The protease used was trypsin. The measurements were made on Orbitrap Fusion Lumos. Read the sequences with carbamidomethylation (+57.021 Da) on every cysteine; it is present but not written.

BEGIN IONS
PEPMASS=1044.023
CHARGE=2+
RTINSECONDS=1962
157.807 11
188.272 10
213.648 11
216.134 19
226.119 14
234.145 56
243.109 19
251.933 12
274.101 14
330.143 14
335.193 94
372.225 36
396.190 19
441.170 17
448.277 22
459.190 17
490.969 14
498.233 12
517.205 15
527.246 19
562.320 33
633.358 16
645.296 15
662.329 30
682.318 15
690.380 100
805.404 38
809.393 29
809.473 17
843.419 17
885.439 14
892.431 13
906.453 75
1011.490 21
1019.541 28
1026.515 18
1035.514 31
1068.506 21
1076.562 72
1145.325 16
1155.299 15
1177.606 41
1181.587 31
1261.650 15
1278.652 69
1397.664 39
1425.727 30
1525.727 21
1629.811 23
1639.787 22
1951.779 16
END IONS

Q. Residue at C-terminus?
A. Lysine, K.

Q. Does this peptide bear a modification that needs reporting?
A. No.

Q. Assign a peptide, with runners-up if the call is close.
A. KSNQGFFTTGLTDGANITSK, firm, 99%

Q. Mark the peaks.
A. b2 216.13, y2 234.15, internal NQ 243.11, internal TDG 274.10, internal SNQ 330.14, y3 335.19, internal FFT 396.19, y4 448.28, b5-NH3 498.23, y5 562.32, y6 633.36, b6-NH3 645.30, b6 662.33, y7 690.38, y8 805.40, b7 809.39, b8-H2O 892.43, y9 906.45, b9 1011.49, y10 1019.54, parent-NH3++ 1035.51, b10 1068.51, y11 1076.56, y12 1177.61, b11 1181.59, y13 1278.65, b13 1397.66, y14 1425.73, b15 1525.73, y16 1629.81

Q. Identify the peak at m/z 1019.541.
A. At m/z 1019.541: y10, corresponding to the last 10 residues (LTDGANITSK), charge 1+.

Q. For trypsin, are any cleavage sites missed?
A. Missed sites: 1, after K1.

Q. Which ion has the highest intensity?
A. The annotation at m/z 690.380 is y7, which stands for the last 7 residues (GANITSK), charge 1+.